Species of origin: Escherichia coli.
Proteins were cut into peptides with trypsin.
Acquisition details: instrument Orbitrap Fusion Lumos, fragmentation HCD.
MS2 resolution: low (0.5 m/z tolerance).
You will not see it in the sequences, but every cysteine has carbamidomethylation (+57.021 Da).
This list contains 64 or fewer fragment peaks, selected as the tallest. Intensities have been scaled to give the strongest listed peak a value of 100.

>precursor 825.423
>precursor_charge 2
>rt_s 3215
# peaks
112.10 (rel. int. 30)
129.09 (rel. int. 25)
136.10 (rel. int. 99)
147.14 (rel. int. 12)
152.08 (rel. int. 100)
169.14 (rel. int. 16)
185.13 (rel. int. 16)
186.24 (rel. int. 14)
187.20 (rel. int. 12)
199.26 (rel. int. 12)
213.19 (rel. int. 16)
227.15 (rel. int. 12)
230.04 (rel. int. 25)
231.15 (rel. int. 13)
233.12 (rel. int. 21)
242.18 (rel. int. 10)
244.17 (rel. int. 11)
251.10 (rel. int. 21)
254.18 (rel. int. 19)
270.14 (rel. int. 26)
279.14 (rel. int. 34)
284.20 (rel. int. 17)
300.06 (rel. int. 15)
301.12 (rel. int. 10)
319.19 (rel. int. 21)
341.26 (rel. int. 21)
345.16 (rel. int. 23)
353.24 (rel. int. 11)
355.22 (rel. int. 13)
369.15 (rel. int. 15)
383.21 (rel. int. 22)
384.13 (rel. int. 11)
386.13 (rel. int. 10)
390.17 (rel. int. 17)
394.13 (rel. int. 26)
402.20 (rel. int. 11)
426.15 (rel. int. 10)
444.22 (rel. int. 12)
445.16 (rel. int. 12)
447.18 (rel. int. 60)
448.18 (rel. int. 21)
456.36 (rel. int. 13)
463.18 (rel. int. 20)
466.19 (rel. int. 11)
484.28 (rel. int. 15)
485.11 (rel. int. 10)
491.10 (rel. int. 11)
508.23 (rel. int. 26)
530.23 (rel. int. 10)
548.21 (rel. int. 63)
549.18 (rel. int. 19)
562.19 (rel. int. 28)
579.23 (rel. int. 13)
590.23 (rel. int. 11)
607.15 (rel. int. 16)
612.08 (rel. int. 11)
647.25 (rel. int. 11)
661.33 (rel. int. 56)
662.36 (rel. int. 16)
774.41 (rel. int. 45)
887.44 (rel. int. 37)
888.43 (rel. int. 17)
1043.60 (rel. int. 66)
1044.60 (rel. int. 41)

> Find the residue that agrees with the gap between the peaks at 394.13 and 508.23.
It works out to 114.10, which fits asparagine (N) (residue mass 114.04).

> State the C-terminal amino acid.
Lysine, written K.

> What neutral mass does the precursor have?
Computed: 1648.831 Da. Method: (m/z − 1.00728) × 2.

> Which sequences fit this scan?
YDDNVGVIILTGAGDK (confidence 99%)

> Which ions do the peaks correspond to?
1043.60 y11
548.21 y6
447.18 y5
661.33 y7
774.41 y8
1044.60 y11 isotope
887.44 y9
279.14 b2
394.13 b3
508.23 b4
129.09 y1-H2O
319.19 y3
448.18 y5 isotope
251.10 a2
549.18 y6 isotope
390.17 y4
888.43 y9 isotope
607.15 b5
662.36 y7 isotope
579.23 a5
444.22 y9++
147.14 y1
491.10 b4-NH3
647.25 b6-NH3
590.23 b5-NH3
530.23 y6-H2O

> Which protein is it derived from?
1,4-dihydroxy-2-naphthoyl-CoA synthase (menB, A0AAN1E2Q5), residues 65 to 80.

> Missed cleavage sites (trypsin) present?
Missed sites: 0.